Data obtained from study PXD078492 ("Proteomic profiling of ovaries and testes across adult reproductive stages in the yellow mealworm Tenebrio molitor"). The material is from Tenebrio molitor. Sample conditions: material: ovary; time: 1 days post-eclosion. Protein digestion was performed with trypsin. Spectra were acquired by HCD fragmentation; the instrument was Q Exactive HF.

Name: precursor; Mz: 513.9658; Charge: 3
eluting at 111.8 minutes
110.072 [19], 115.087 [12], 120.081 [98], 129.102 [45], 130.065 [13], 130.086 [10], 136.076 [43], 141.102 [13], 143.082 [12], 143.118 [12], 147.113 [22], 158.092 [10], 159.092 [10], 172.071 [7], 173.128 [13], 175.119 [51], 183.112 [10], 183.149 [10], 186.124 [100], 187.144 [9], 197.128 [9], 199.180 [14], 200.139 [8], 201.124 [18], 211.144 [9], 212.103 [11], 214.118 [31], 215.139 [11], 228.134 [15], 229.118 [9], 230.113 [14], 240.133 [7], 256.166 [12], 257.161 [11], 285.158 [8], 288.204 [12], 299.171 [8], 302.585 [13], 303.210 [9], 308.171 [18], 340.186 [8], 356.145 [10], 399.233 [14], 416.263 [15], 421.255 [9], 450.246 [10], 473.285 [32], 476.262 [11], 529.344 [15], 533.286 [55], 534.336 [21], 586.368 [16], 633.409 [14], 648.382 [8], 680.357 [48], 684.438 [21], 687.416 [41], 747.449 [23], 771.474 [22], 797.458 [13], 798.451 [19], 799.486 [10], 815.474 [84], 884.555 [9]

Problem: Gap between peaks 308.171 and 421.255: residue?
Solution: The gap amounts to 113.084; the matching residue is leucine or isoleucine (L/I) at residue mass 113.084.

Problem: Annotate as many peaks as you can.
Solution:
mz,ion
175.119,y1 +R
476.262,y4 +GIM
533.286,y5 +G
680.357,y6 +F
308.171,b3 +VHA
421.255,b4 +I
534.336,b5 +L
633.409,b6 +V
747.449,b7 +N
158.092,y1-NH3
228.134,int GGI
110.072,immonium H
120.081,immonium F

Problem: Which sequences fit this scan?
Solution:
* VHAILVNIFGGIMR (confidence 99%)